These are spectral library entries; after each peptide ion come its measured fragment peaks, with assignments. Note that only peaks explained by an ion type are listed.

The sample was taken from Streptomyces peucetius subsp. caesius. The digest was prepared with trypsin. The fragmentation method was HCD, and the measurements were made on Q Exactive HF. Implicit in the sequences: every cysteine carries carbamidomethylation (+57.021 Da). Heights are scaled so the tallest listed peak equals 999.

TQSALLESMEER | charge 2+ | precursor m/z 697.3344
101.072|89 [imm(Q)]
102.055|58 [imm(E)]
157.134|111 [int. AL-CO]
158.093|68 [y1-NH3]
159.077|67 [int. SA]
175.119|455 [y1]
185.129|105 [int. AL]
199.071|96 [int. ES-H2O]
202.119|67 [a2]
212.103|130 [b2-H2O]
213.087|119 [b2-NH3]
217.082|58 [int. ES]
230.114|738 [b2]
299.135|237 [b3-H2O]
304.162|257 [y2]
317.147|152 [b3]
370.173|187 [b4-H2O]
388.181|76 [b4]
433.205|46 [y3]
483.253|51 [b5-H2O]
501.266|52 [b5]
564.241|80 [y4]
651.278|406 [y5]
762.304|77 [y6-H2O]
780.318|503 [y6]
893.403|710 [y7]
1006.489|467 [y8]
1077.525|295 [y9]
1146.536|72 [y10-H2O]
1164.557|999 [y10]
Match probability: 99%

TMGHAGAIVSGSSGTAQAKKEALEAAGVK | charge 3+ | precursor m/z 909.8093
195.088|277 [int. GH]
205.100|116 [a2]
209.104|127 [int. HA]
242.151|96 [int. GAI]
246.181|107 [y2]
266.125|179 [int. GHA]
303.205|292 [y3]
374.240|297 [y4]
399.181|629 [a4]
427.177|724 [b4]
445.277|338 [y5]
470.219|340 [a5]
480.203|166 [b5-H2O]
498.215|900 [b5]
555.234|187 [b6]
574.321|146 [y6]
598.272|170 [b14-H2O²⁺]
608.262|116 [b7-H2O]
626.268|481 [b7]
687.404|108 [y7]
711.366|95 [a8]
721.355|96 [b8-H2O]
739.354|581 [b8]
758.442|215 [y8]
786.441|108 [y16²⁺]
813.442|339 [y26³⁺]
832.444|364 [y27³⁺]
838.418|369 [b9]
869.458|108 [y9-H2O]
887.488|335 [y9]
901.978|255 [y19²⁺]
903.802|215 [prec-H2O³⁺]
904.139|405 [prec-NH3³⁺]
907.456|105 [b10-H2O]
925.462|148 [b10]
945.499|575 [y20²⁺]
986.527|123 [y21-NH3²⁺]
995.034|791 [y21²⁺]
1012.501|208 [b22-NH3²⁺]
1015.582|478 [y10]
1042.558|164 [y22-H2O²⁺]
1051.575|508 [y22²⁺]
1087.101|151 [y23²⁺]
1107.103|99 [y24-NH3²⁺]
1115.611|999 [y24²⁺]
1143.677|257 [y11]
1151.134|686 [y25²⁺]
1214.718|257 [y12]
1342.768|167 [y13]
1413.784|141 [y14]
1571.855|98 [y16]
1889.973|128 [y20]
Match probability: 99%

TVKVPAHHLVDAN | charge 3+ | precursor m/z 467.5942
110.072|673 [imm(H)]
116.034|79 [y1-NH3]
133.061|999 [y1]
173.129|923 [a2]
187.071|274 [y2-NH3]
201.124|201 [b2]
204.096|65 [y2]
329.218|80 [b3]
410.272|65 [b4-H2O]
428.289|295 [b4]
435.751|232 [b8²⁺]
443.214|117 [int. PAHH]
465.245|81 [int. HLVD]
492.293|114 [b9²⁺]
556.303|109 [int. PAHHL]
599.339|169 [b11²⁺]
655.365|147 [int. PAHHLV]
733.431|176 [b7]
Match probability: 99%